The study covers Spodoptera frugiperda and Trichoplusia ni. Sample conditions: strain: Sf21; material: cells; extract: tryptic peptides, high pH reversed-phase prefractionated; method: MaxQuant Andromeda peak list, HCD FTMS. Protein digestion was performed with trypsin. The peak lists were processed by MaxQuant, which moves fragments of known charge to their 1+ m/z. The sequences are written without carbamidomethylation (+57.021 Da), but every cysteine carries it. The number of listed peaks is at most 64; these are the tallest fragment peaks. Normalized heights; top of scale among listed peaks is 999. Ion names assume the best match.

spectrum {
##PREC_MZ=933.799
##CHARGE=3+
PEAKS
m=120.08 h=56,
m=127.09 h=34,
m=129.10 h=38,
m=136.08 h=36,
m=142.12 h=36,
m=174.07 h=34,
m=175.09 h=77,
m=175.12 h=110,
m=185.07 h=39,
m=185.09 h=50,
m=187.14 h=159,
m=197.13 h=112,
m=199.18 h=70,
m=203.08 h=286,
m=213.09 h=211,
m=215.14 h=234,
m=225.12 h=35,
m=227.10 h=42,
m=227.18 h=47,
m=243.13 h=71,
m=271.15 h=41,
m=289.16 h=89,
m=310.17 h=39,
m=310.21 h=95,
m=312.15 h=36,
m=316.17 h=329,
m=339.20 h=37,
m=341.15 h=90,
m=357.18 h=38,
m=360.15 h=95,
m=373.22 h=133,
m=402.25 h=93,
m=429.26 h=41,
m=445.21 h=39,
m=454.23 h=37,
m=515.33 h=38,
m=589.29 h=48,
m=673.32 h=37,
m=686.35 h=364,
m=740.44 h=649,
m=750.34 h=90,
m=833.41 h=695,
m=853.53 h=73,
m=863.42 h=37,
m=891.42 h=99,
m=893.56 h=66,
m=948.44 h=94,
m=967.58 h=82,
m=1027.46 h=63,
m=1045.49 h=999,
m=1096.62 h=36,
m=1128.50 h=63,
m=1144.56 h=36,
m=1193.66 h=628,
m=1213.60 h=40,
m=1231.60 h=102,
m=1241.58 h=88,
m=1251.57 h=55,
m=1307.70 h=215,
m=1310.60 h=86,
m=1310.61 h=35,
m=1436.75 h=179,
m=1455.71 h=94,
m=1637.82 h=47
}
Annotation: 120.08 Imm-F | 136.08 Imm-Y | 175.12 y1 | 185.09 int(PS) | 187.14 a2 | 197.13 b2-18 | 213.09 int(PD) | 215.14 b2 | 225.12 int(LE-18) | 227.10 int(EP) | 243.13 int(LE) | 310.21 b3-18 | 360.15 int(PDF) | 373.22 y3 | 589.29 y5 | 686.35 y6 | 833.41 y7 | 948.44 y8 | 1045.49 y9 | 1144.56 y10 | 1213.60 b11 | 1231.60 y11 | 1455.71 b13 | 1637.82 b15-18
Proposed sequence: ITITNYPHEGSLEISVPDFPSEPTR (confident, 99%)
Molecular formula: C125H191N31O42
Calculated monoisotopic mass: 2798.3763 Da
Share of listed intensity explained: 49%
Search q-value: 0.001
Protein match: Glutaminyl-tRNA synthetase (Q8ISR6)
Position in protein: 29-53
Organism: Spodoptera frugiperda
Order not fixed by the main ion series: I1-T2, I3-S11, L12-E13, S21-E22, P23-T24